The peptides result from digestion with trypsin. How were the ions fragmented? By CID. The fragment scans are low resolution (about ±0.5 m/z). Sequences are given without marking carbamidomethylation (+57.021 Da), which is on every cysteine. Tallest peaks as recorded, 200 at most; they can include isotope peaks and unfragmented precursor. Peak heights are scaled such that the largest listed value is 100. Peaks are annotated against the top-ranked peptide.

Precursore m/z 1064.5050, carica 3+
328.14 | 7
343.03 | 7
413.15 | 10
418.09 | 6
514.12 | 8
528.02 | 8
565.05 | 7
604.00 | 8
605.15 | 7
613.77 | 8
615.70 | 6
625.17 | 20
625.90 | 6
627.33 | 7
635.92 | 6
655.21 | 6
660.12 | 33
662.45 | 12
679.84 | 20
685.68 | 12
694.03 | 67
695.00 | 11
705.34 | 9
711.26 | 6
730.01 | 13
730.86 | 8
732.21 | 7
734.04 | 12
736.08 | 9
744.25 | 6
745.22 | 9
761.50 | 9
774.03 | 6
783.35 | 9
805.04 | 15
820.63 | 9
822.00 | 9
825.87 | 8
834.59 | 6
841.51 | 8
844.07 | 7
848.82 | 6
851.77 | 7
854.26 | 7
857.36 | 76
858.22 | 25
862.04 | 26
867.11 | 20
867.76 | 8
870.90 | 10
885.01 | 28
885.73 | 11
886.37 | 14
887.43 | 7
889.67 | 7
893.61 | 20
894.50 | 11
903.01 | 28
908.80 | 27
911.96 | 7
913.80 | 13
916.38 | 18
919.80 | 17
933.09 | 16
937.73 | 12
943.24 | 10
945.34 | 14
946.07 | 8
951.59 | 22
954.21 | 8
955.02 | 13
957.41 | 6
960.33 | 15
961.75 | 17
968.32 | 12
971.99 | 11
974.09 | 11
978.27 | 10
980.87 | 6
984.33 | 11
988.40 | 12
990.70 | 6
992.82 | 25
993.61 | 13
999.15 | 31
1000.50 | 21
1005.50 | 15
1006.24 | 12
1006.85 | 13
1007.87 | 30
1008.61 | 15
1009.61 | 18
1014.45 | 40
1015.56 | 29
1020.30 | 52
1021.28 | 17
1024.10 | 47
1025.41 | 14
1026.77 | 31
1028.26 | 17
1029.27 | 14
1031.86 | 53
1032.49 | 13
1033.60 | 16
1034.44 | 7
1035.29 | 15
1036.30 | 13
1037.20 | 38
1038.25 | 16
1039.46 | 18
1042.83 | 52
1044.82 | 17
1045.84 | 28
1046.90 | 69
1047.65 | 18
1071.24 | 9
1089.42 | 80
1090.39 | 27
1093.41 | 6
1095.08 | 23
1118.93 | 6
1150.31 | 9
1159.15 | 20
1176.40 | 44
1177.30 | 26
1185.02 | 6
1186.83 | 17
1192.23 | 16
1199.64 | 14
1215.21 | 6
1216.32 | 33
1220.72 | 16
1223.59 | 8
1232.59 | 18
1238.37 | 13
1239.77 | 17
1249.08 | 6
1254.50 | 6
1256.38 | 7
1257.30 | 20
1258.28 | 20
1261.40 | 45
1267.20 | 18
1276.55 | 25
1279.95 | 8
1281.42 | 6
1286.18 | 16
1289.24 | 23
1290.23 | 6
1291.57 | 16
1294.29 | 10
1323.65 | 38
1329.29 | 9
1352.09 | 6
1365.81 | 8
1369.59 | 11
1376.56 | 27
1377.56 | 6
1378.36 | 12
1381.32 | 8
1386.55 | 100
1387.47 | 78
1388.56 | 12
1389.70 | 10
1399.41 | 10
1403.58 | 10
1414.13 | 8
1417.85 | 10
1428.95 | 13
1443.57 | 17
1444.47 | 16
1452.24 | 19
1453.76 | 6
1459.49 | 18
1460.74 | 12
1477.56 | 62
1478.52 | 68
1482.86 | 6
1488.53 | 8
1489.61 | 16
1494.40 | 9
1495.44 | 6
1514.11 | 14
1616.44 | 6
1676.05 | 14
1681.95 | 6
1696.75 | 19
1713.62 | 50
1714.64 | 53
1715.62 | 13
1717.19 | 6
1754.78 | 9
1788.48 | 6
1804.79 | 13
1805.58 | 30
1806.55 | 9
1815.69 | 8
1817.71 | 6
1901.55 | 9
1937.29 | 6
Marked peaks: y3 418.09, y10 1089.42, y13 1386.55, y13(2+) 694.03, y16 1713.62, y16(2+) 857.36, y21(2+) 1095.08, y26(2+) 1323.65, b6 660.12, b14 1376.56, b15 1477.56, b18 1804.79, b18(2+) 903.01, b26(2+) 1294.29, b30(3+) 1020.30, y13-17 1369.59, b7-17 744.25, b10-18 984.33, b24-18(2+) 1185.02, y18(2+) or b19(2+) 951.59, b20(2+) or y19(2+) 1007.87, y11 or b12 1176.40, y10+i 1090.39, b14+i 1377.56, y13+i 1387.47, b15+i 1478.52, y16+i 1714.64
Best hit: RSN(deam)SVDTGPSSSLSTPTEPLSPTSSLGEERN as its M+1 isotope
Estimated probability: 90%
Mods: deamidation on N3 | Elemental formula: C129H212N38O56 | Monoisotopic mass: 3189.4909 Da | Explained intensity: 30% | Precursor neutral mass: 3190.493 Da (M+1 peak)